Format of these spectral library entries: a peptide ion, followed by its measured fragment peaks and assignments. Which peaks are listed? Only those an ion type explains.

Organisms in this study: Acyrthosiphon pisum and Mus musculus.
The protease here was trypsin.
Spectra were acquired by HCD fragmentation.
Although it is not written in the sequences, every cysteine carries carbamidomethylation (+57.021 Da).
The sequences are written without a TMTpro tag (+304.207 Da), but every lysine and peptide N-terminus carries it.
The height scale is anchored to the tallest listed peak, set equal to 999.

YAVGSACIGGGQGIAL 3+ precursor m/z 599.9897
  539.31 (999) = b2+
  638.38 (719) = b3+
  203.14 (559) = y2+
  853.47 (537) = b6+
  695.40 (497) = b4+
  1013.50 (475) = b7+
  782.44 (421) = b5+
  764.43 (369) = b5-H2O+
  468.28 (348) = b1+
  186.09 (213) = int GQ
  136.08 (191) = imm. Y
  300.13 (176) = int GGGQ
  835.46 (164) = b6-H2O+
  243.11 (154) = int GGQ
  985.51 (126) = a7+
  1126.59 (102) = b8+
  143.12 (100) = int AV-CO
  825.48 (75) = a6+
  610.39 (71) = a3+
  305.21 (69) = whole tag
  754.44 (62) = a5+
  171.11 (62) = int AV
  1183.61 (60) = b9+
  115.05 (57) = int GG
  440.28 (56) = a1+
Match probability: 99%